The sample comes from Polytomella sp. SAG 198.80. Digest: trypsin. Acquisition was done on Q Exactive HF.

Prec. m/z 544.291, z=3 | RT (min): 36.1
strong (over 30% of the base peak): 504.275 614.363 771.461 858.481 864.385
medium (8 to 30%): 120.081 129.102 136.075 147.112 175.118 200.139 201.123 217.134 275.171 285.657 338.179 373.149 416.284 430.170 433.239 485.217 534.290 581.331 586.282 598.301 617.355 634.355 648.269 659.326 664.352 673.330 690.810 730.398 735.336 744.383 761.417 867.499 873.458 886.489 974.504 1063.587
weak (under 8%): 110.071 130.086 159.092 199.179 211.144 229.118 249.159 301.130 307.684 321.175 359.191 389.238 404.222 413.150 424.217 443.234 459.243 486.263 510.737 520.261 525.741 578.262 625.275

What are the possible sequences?
SLHM[Oxidation]LFDGGQLGLVK - very strong, 99%

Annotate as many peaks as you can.
110.071 → imm H
120.081 → imm F
129.102 → y1-H2O
130.086 → y1-NH3
147.112 → y1
201.123 → b2
338.179 → b3
416.284 → y4
485.217 → b4
598.301 → b5
771.461 → y8
886.489 → y9

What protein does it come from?
Large ribosomal subunit protein uL15/eL18 domain-containing protein (PPAR00522_LOCUS15275, A0A7S0VE23, Polytomella parva), residues 107 to 121.

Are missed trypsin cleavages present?
Missed cleavages: none.